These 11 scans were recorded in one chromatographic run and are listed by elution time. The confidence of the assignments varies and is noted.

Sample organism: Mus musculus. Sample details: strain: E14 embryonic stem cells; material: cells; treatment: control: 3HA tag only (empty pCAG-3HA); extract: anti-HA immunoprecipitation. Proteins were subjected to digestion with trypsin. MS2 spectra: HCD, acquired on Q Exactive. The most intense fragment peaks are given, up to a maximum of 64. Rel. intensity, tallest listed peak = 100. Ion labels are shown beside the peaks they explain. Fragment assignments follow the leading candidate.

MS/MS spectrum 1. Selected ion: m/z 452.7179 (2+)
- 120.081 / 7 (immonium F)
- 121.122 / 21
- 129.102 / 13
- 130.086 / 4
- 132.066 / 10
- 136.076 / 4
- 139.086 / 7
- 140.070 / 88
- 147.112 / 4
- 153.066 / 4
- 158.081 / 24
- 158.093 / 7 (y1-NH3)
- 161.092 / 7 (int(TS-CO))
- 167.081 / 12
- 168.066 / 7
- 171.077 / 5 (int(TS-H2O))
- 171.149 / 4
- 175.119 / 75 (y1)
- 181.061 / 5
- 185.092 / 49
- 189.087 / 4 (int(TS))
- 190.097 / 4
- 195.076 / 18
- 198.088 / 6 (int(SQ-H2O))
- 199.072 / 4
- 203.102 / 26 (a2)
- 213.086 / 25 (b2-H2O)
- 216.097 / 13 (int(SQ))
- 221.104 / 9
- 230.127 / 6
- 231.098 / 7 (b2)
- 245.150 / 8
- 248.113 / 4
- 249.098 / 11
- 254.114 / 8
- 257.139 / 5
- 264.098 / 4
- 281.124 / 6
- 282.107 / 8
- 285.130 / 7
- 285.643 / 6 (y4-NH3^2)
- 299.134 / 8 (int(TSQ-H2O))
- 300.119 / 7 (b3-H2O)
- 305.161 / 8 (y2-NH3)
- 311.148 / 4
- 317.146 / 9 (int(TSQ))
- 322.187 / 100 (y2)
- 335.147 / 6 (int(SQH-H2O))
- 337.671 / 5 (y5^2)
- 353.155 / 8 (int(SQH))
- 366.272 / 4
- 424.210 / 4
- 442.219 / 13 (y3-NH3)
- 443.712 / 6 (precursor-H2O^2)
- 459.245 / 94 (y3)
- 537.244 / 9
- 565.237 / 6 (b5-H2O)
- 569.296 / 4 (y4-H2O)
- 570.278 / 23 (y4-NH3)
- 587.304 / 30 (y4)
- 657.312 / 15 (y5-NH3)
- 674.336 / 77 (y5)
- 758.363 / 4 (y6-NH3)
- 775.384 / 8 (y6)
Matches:
  ETSQHFR	very high, 99%
Elemental formula: C38H57N13O13; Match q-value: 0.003; Residues whose order the peaks leave open: none

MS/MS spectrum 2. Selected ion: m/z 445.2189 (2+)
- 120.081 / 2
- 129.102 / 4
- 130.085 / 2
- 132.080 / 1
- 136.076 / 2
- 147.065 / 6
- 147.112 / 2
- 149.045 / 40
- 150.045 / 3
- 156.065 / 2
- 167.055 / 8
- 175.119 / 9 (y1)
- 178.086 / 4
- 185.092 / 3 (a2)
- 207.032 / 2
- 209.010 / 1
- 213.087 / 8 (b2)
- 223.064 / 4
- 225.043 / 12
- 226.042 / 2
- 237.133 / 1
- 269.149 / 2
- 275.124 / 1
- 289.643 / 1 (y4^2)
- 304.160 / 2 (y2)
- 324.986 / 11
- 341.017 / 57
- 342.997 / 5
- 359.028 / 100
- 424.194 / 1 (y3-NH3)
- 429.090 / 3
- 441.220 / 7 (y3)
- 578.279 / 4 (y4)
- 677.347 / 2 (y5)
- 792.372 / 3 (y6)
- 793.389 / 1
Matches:
  PDVHHER	high, 90%
Elemental formula: C37H56N14O12; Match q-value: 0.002; Residues whose order the peaks leave open: none

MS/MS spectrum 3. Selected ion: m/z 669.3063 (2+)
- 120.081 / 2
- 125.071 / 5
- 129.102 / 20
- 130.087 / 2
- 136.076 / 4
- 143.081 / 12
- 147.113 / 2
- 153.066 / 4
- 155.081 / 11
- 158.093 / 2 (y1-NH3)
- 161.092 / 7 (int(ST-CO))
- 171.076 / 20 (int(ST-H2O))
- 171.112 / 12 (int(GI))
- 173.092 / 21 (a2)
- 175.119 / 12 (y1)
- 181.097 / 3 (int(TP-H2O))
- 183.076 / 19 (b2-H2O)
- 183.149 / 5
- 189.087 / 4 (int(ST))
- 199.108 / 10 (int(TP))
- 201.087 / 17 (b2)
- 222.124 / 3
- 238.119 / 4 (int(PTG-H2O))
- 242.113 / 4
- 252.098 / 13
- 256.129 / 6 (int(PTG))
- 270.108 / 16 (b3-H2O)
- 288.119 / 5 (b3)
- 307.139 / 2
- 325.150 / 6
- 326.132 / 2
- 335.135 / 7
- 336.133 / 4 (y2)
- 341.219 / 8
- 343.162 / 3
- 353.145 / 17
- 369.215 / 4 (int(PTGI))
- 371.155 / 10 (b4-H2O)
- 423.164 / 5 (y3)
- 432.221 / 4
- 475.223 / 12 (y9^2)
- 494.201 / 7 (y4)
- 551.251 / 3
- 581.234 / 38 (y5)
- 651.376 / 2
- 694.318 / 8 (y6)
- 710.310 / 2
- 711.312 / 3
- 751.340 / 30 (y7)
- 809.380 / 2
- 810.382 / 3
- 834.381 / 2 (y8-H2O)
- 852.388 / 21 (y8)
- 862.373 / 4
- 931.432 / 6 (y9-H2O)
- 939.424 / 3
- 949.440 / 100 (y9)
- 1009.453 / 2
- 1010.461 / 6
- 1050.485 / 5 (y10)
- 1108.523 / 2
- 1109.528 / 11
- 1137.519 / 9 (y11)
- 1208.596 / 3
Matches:
  EASTPTGISASC[+58.0055]R	high, 90%

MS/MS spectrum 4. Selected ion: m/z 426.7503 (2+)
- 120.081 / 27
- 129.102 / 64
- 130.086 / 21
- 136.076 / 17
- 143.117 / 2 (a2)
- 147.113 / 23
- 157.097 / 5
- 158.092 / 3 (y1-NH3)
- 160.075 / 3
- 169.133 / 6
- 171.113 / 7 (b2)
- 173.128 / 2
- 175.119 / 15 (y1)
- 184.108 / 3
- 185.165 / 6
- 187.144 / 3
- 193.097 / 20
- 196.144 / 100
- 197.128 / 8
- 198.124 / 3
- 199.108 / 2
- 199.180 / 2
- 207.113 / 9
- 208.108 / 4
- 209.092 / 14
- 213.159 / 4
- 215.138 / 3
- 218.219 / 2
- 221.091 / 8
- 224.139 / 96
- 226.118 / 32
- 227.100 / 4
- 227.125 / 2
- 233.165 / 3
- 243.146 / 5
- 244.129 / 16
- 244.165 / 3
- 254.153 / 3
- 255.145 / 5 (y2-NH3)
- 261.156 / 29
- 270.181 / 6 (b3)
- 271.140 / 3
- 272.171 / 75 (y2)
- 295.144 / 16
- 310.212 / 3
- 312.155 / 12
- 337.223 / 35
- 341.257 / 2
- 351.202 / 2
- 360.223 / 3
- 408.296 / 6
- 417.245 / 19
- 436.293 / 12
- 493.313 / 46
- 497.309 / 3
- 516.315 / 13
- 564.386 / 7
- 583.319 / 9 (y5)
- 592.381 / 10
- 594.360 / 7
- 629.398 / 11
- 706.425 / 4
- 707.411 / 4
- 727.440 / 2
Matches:
  LGVPVDPR	low, 40%

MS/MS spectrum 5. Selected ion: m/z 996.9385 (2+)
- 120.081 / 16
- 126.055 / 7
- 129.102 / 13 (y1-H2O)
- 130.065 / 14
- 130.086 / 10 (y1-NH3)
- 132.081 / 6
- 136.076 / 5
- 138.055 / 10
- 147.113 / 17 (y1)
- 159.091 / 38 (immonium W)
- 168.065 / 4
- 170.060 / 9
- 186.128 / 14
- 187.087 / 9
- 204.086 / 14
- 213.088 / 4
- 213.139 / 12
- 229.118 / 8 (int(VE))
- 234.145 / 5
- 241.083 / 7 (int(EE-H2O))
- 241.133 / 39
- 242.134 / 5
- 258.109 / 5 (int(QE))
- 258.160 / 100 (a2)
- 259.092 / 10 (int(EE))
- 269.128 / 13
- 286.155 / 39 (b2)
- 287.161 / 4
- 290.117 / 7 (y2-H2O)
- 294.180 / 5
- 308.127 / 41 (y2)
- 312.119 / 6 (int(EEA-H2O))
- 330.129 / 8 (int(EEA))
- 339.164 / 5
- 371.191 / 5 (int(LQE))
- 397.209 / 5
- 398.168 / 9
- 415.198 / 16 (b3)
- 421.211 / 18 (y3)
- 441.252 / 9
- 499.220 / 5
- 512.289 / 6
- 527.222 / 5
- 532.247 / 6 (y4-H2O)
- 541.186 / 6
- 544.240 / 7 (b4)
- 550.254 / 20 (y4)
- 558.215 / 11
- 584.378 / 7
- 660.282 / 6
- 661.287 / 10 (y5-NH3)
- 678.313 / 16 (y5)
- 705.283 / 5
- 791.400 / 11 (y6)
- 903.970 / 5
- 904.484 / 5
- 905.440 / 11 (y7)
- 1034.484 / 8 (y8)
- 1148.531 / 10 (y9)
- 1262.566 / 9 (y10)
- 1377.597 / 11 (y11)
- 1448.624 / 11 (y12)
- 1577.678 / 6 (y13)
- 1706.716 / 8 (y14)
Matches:
  WVEEADNNENLQEIC[+58.0055]K with an M+1 precursor	high, 90%

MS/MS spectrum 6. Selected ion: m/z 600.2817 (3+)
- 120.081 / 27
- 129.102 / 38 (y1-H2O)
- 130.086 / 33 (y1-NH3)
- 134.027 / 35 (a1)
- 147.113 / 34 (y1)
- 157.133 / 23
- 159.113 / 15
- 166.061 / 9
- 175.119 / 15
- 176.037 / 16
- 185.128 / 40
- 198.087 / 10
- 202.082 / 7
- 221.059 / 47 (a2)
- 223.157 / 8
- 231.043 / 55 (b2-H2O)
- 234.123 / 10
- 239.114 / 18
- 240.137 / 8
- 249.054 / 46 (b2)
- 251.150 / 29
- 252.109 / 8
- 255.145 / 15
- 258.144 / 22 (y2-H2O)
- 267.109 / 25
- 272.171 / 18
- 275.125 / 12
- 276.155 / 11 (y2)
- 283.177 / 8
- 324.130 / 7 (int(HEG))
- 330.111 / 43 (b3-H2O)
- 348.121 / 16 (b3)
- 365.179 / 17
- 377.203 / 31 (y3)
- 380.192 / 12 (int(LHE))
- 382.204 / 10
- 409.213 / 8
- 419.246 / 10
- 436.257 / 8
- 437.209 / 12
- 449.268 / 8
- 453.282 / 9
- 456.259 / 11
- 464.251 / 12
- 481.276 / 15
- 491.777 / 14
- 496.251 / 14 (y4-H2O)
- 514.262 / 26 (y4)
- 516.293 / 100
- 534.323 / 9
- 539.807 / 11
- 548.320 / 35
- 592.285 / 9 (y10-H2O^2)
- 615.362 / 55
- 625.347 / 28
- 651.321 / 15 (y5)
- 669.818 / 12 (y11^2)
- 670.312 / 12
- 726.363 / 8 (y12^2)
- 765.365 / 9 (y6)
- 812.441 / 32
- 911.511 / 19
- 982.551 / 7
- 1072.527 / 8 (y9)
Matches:
  C[+58.0055]SVLHEGLHNHHTEK	high, 90%

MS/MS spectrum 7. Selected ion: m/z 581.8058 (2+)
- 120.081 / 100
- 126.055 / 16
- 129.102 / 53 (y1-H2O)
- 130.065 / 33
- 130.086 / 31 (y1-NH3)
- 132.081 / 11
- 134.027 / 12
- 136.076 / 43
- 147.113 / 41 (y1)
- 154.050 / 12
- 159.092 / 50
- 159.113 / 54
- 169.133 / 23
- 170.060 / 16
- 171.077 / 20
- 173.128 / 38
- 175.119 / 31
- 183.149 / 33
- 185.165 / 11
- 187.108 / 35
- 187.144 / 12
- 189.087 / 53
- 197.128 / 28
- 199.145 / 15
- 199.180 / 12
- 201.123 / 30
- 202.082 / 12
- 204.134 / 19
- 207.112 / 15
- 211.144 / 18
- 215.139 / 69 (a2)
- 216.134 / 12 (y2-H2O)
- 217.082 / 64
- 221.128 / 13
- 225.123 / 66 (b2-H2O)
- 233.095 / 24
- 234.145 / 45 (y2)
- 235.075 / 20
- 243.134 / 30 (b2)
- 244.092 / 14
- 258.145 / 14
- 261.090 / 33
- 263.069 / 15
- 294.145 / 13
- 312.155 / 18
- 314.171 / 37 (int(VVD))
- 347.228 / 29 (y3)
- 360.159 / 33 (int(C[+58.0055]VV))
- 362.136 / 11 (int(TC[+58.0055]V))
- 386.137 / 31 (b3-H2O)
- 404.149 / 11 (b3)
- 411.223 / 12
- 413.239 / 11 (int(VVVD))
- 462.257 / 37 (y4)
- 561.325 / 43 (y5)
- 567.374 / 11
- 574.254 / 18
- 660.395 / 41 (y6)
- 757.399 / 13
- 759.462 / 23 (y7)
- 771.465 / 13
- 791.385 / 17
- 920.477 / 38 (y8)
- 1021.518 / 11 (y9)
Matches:
  [+42.0106]-VTC[+58.0055]VVVDISK	low, 40%

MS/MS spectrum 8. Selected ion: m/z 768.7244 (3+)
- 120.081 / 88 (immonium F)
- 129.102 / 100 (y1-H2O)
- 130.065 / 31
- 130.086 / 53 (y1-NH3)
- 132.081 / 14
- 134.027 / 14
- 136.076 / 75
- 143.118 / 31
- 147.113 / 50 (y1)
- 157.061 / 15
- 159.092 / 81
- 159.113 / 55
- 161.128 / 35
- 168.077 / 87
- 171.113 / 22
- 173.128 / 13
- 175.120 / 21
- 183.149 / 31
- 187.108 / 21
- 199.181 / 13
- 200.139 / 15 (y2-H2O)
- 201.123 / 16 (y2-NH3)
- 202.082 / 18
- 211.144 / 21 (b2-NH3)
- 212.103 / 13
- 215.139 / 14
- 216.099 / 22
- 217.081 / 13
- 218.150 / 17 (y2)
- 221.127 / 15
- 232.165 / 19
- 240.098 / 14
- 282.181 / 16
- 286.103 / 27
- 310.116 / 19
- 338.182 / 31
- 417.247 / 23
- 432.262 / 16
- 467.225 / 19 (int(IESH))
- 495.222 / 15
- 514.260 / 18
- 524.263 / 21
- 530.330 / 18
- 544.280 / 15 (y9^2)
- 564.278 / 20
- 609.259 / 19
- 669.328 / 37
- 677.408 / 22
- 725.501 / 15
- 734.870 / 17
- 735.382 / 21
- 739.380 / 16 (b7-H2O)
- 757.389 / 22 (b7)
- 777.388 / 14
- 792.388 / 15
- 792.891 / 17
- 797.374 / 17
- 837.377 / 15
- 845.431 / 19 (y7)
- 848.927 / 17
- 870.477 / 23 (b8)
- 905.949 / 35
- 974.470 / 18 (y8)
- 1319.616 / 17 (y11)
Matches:
  KVDGQQTIIAC[+58.0055]IESHQFQAK with an M+2 precursor	high, 90%

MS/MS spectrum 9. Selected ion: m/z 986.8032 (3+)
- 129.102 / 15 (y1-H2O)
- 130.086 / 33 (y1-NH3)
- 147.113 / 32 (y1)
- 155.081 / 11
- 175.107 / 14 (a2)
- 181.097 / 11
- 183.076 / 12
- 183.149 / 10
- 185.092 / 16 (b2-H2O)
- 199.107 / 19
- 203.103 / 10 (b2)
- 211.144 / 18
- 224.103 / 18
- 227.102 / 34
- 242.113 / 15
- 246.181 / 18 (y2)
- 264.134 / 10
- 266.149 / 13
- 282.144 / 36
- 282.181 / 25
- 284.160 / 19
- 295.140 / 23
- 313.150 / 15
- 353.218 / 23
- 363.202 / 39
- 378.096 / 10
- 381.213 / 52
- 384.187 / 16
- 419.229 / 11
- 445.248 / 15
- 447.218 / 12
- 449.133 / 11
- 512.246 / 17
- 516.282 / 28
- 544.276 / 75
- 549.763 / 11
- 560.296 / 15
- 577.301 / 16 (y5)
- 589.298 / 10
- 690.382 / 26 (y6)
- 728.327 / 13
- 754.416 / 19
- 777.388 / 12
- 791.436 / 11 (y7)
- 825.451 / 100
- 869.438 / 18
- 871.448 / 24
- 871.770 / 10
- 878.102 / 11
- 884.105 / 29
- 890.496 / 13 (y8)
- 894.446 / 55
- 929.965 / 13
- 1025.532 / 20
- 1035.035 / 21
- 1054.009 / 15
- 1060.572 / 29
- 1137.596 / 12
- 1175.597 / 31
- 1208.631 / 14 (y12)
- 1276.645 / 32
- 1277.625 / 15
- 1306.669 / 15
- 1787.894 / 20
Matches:
  TTTAPSVYPLVPGC[+58.0055]SDTSGSSVTLGC[+58.0055]LVK with an M+2 precursor	high, 85%

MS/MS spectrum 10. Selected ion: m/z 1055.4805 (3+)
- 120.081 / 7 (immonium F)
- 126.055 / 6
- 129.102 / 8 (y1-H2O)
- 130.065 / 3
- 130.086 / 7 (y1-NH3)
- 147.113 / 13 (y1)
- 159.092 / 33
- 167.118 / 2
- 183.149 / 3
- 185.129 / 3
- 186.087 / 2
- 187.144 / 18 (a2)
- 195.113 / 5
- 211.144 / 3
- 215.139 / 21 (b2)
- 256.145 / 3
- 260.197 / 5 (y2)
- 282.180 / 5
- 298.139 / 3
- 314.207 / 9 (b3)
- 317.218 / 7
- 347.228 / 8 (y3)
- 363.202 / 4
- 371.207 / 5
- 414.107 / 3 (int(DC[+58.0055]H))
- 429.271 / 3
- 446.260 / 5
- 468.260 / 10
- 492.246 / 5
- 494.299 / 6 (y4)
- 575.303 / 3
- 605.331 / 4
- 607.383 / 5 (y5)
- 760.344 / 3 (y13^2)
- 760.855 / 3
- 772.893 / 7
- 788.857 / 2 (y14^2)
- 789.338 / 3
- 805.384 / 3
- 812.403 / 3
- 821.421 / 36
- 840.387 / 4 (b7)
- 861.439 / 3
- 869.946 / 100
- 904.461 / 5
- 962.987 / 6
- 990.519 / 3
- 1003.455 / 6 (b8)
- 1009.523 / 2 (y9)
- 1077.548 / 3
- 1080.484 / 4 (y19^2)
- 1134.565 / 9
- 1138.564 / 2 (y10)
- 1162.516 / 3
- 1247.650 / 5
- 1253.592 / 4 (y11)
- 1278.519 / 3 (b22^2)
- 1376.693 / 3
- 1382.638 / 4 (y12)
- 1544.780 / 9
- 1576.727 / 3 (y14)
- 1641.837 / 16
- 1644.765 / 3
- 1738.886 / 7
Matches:
  TLVLDC[+58.0055]HYPEDEIGHEDEAESDIFSIK with an M+2 precursor	high, 90%

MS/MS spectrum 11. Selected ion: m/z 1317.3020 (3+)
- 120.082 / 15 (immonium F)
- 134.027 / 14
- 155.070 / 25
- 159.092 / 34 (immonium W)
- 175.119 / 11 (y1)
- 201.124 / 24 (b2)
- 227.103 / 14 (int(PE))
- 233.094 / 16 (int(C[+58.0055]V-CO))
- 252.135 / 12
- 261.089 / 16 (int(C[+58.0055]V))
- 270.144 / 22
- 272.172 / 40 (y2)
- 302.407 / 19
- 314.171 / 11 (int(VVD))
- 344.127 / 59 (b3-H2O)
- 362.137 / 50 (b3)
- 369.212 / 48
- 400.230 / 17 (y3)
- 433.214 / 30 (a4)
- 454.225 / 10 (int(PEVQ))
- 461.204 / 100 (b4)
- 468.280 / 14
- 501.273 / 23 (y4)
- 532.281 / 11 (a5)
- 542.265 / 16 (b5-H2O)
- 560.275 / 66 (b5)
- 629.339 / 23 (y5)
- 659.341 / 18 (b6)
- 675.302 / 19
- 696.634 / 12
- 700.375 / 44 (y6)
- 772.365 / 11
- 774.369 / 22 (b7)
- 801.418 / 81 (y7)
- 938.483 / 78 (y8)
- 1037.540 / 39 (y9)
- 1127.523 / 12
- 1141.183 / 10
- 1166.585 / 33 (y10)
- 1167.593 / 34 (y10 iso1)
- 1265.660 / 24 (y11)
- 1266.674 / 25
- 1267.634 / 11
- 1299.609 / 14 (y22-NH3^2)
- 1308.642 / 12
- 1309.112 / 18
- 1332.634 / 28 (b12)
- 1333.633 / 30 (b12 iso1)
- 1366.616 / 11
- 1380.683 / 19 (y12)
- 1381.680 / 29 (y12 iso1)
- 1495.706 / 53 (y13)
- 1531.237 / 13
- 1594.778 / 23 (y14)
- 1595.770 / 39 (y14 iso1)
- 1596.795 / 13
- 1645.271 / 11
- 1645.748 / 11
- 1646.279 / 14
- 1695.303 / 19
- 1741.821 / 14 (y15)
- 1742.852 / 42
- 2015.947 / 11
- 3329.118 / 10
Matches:
  VTC[+58.0055]VVVDISKDDPEVQFSWFVDDVEVHTAQTQPR with an M+3 precursor	moderate, 65%
  VTC[+58.0055]VVVDISKDDPEVQ[+0.9840]FSWFVDDVEVHTAQTQPR with an M+2 precursor	very low, 20%
Either deamidation, or the instrument picked a heavier isotope.